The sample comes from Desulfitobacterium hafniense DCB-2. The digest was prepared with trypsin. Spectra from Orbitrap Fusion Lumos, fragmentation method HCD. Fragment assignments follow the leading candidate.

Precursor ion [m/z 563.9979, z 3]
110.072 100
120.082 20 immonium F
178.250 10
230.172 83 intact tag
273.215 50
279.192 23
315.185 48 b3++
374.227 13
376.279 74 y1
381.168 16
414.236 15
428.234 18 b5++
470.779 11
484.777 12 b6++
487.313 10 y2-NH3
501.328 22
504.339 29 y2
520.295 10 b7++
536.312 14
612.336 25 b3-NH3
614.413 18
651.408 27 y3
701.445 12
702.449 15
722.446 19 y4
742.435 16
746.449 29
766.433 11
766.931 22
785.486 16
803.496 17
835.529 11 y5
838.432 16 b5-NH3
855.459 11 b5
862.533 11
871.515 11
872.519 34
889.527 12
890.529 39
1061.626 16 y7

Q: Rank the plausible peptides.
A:
1. [TMT6plex]-QRDPELAFQK[TMT6plex] (0.98)

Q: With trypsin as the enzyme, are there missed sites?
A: Count: 1. Location: after R2.

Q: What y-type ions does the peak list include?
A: y1, y2, y3, y4, y5 and y7.

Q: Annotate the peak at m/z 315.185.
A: m/z 315.185: b3++, the first 3 residues (QRD), charge 2+.

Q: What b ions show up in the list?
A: b3, b5, b6 and b7.